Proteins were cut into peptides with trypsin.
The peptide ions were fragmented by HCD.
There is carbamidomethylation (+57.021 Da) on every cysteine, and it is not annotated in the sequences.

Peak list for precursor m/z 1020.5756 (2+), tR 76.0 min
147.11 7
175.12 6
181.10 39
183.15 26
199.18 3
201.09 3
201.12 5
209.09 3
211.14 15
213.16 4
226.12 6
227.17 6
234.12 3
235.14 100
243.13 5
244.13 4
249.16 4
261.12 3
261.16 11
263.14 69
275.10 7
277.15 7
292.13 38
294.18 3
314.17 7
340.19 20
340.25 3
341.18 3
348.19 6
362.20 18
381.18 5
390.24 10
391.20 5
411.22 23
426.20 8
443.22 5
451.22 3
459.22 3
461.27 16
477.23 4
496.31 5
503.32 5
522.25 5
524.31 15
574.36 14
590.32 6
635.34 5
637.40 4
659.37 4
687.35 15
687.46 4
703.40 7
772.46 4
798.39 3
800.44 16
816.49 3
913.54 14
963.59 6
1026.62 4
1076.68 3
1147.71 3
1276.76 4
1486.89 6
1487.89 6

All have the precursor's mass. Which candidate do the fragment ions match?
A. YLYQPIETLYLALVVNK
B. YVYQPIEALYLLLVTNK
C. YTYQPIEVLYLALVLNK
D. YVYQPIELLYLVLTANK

Result: B, YVYQPIEALYLLLVTNK.

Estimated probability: 99%
Peak labels:
147.11  y1
261.16  y2
362.20  y3
461.27  y4
574.36  y5
963.59  y8
1076.68  y9
1147.71  y10
1276.76  y11
1486.89  y13
263.14  b2
426.20  b3
244.13  y2-NH3
235.14  a2
314.17  internal IEA
340.19  internal PIE
348.19  internal ALY
390.24  internal LYL
391.20  internal VYQ
411.22  internal PIEA
477.23  internal EALY
503.32  internal LYLL
524.31  internal PIEAL
1487.89  y13 13C